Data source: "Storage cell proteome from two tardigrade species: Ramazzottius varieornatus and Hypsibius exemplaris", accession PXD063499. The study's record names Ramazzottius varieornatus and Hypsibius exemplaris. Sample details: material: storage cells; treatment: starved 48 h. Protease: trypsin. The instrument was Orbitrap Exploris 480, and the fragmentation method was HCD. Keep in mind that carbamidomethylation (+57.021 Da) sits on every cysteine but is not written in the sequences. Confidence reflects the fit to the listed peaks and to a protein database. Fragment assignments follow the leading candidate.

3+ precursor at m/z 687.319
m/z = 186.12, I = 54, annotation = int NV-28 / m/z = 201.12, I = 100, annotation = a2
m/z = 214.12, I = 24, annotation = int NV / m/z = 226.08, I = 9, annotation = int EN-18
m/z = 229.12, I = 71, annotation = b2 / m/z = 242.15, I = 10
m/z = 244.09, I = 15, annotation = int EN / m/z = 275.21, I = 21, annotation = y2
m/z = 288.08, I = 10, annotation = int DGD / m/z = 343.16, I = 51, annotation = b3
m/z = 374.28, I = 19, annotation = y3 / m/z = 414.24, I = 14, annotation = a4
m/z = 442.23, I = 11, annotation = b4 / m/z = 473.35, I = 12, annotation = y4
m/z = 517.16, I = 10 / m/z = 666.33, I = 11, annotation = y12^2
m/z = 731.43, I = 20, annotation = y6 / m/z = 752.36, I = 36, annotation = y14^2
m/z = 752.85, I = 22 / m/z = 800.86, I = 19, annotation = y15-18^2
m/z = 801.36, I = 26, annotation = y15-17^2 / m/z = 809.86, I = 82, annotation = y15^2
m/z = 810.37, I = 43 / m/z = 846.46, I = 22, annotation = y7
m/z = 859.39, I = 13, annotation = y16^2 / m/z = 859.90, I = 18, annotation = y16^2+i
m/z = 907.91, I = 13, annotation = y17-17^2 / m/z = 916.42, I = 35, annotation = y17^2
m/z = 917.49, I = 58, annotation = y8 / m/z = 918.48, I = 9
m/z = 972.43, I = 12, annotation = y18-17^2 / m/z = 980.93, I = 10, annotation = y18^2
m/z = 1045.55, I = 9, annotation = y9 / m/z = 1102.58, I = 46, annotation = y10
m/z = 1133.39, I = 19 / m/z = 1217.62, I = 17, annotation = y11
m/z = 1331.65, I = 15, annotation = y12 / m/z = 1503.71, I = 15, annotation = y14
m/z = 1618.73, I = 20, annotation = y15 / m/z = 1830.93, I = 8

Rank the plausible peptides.
VENVDGDNDGQADEEVVKK - secure